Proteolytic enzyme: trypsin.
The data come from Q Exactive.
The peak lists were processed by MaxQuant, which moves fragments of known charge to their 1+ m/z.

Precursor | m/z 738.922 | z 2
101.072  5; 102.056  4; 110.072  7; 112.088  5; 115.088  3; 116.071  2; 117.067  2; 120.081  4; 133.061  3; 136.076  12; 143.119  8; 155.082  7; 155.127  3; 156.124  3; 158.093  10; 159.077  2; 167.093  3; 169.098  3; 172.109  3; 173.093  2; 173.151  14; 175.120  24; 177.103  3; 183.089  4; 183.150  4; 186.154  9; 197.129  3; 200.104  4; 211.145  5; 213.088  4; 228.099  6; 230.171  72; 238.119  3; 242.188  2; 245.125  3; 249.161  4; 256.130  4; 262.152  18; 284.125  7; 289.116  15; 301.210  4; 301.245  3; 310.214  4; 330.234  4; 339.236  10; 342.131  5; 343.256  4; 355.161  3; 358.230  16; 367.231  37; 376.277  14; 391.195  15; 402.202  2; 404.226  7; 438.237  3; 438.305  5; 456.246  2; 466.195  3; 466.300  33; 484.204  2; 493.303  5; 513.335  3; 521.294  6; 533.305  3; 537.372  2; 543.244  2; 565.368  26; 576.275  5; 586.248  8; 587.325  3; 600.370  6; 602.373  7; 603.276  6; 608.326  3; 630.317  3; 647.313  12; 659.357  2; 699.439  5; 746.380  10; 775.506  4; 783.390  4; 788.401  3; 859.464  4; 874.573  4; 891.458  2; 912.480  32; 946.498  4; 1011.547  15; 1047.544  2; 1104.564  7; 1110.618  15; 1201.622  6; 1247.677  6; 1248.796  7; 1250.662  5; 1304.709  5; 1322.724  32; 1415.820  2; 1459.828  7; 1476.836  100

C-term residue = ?
Arginine (R)

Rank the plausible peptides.
[+229.1629]-HVVPIVPDESR, probability 99%

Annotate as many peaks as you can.
1476.836 prec, 230.171 tag ion, 367.231 b(1), 466.300 b(2), 912.480 y(8), 565.368 b(3), 175.120 y(1), 262.152 y(2), 391.195 y(3), 1011.547 y(9), 1110.618 y(10), 158.093 y(1)-NH3, 339.236 a(1), 586.248 y(5)-NH3, 110.072 immonium H, 603.276 y(5), 342.131 PDE internal, 438.305 a(2), 112.088 immonium R-NH3, 775.506 b(5), 102.056 immonium E, 874.573 b(6), 310.214 VPI internal, 245.125 y(2)-NH3, 537.372 a(3)

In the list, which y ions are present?
y1, y2, y3, y5, y8, y9 and y10.

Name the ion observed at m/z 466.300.
The peak at m/z 466.300 is the ion b(2), which here means the first 2 residues (HV), charge 1+.

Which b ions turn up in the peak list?
b1, b2, b3, b5 and b6.

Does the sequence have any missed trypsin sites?
The peptide contains none.